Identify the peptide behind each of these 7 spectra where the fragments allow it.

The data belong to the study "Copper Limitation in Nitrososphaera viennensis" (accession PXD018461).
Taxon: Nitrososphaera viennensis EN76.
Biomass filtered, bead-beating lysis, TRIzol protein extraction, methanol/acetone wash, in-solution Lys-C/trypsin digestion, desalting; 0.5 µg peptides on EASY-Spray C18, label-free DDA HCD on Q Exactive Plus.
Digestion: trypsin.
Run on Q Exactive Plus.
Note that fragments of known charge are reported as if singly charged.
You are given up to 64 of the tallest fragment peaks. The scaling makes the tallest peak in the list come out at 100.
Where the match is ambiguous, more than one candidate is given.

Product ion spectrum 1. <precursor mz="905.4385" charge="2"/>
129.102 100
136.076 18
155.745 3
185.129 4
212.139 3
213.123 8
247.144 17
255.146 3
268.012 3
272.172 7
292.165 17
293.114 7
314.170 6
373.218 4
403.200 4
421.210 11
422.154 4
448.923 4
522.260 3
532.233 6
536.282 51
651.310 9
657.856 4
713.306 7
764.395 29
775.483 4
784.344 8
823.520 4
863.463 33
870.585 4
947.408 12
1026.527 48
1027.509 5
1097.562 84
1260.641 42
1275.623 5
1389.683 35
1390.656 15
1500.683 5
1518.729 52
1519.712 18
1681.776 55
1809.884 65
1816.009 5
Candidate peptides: unassigned

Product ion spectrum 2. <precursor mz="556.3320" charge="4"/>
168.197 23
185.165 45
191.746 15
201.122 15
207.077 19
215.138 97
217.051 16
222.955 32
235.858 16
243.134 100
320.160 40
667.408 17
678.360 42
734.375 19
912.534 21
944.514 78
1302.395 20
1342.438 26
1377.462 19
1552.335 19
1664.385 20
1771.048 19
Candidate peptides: unknown

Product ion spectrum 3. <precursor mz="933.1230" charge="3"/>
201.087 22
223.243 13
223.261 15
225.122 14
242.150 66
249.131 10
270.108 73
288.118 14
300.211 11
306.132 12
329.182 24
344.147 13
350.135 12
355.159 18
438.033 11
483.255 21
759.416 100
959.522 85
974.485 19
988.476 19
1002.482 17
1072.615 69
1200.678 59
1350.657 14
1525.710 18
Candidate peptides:
* LQSMGVDIDVLTPEQKAYLDGFAEGT | 60%
Assignments:
225.122: b(2)-NH3
242.150: b(2)
288.118: y(3)-H2O
306.132: y(3)
329.182: b(3)
1525.710: y(14)

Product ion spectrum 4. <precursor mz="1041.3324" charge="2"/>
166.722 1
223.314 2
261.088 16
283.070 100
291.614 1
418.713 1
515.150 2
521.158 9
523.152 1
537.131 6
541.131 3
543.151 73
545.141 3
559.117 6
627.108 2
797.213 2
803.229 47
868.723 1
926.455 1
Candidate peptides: no confident match

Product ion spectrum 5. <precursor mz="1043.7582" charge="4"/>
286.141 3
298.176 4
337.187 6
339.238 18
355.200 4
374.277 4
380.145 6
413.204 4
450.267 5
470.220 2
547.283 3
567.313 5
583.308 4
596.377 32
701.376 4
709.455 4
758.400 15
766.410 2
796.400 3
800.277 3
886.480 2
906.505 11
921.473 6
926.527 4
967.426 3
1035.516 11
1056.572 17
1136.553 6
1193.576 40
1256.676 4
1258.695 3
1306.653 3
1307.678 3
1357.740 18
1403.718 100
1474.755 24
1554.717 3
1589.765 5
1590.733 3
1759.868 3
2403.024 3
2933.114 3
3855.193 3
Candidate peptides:
* LGPVTDYLSINENEC[Carbamidomethyl]DHLASALGLDAPLGTNYGPDDVKK | 90%
Bonds covered: 13 of 38; Protein match: PfkB family carbohydrate kinase (NVIE_024230, A0A060HMH5); Residues the ladder does not order: L1-D6, Y7-L22, G23-L24, P34-D36, V37-K39
Assignments:
286.141: int GLD
298.176: int PVT
374.277: y(3)
380.145: int TDY
413.204: int PVTD
450.267: b(5)-H2O
583.308: b(6)
701.376: y(6)
758.400: y(7)
921.473: y(8)
1035.516: y(9)
1136.553: y(10)
1193.576: y(11)
1306.653: y(12)
1403.718: y(13)
1474.755: y(14)
1589.765: y(15)
1759.868: y(17)

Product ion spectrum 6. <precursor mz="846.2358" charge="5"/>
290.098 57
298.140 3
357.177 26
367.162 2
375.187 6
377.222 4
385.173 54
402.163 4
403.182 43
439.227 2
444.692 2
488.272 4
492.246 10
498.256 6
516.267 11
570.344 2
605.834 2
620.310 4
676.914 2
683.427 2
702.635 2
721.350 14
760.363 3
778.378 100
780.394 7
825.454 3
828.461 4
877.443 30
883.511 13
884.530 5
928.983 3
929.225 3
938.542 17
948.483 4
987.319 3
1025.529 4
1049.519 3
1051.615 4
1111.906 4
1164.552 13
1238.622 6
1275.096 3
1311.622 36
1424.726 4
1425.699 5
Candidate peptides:
* SDSLIGSVIGRPGTLPKDVEDVTVETHLFDTAVGTQDMVK | 90%
Bonds covered: 15 of 39; Protein match: protein-synthesizing GTPase (eif2g, A0A060HNT1); Residues the ladder does not order: S1-S3, G6-K17, D18-H27, M38-K40
Assignments:
290.098: b(3)
375.187: a(4)
377.222: y(3)
385.173: b(4)-H2O
402.163: int GTQD
403.182: b(4)
439.227: y(8)(2+)
488.272: a(5)
492.246: y(4)
498.256: b(5)-H2O
516.267: b(5)
620.310: y(5)
721.350: y(6)
760.363: y(7)-H2O
778.378: y(7)
877.443: y(8)
948.483: y(9)
1049.519: y(10)
1164.552: y(11)
1275.096: y(23)(2+)
1311.622: y(12)
1424.726: y(13)

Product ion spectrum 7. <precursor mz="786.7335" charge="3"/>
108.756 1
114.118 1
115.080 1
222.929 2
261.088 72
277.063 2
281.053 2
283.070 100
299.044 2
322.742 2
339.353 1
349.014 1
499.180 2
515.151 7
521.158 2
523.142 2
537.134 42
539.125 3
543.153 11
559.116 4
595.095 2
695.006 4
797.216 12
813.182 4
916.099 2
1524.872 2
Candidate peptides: unidentified